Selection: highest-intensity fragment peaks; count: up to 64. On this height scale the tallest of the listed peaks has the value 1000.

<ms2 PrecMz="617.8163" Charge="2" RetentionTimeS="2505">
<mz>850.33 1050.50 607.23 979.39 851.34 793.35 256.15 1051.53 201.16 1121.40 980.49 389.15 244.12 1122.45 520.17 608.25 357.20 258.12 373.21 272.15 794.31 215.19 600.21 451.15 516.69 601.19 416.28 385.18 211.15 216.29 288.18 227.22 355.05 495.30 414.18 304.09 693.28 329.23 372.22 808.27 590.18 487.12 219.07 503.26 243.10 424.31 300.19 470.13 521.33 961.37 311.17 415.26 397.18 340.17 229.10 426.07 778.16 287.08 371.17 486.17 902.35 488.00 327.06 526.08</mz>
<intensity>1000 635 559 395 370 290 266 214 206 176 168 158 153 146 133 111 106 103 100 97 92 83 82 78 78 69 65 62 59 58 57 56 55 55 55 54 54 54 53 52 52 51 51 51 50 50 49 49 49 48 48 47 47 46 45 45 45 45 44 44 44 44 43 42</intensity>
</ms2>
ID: LAAEGWSMTIR, probability 99%
Modifications: none
Elemental formula: C54H87N15O16S
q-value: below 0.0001
Protein match: Plipastatin synthase subunit A (ppsA, P39845)
Protein positions: 2052-2062
Taxon: Bacillus subtilis
Stretches of unproven order: I10-R11
Assigned peaks: 288.18 -> y2; 389.15 -> y3; 520.17 -> y4; 607.23 -> y5; 304.09 -> y5++; 793.35 -> y6; 397.18 -> y6++; 850.33 -> y7; 979.39 -> y8; 1050.50 -> y9; 1121.40 -> y10; 256.15 -> b3; 385.18 -> b4; 371.17 -> y3-H2O; 372.22 -> y3-NH3; 503.26 -> y4-NH3; 590.18 -> y5-NH3; 961.37 -> y8-H2O; 357.20 -> a4; 414.18 -> a5; 600.21 -> a6; 521.33 -> y4 13C; 608.25 -> y5 13C; 794.31 -> y6 13C; 851.34 -> y7 13C; 980.49 -> y8 13C; 1051.53 -> y9 13C; 1122.45 -> y10 13C

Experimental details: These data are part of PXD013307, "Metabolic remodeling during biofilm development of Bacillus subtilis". Derived from Bacillus subtilis subsp. subtilis NCIB 3610 = ATCC 6051 = DSM 10. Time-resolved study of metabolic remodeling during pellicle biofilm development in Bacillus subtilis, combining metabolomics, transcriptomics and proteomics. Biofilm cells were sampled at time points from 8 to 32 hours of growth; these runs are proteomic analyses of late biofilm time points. For digestion, trypsin was used. Fragmented by HCD. Low-resolution MS/MS; allow 0.5 m/z on fragment masses.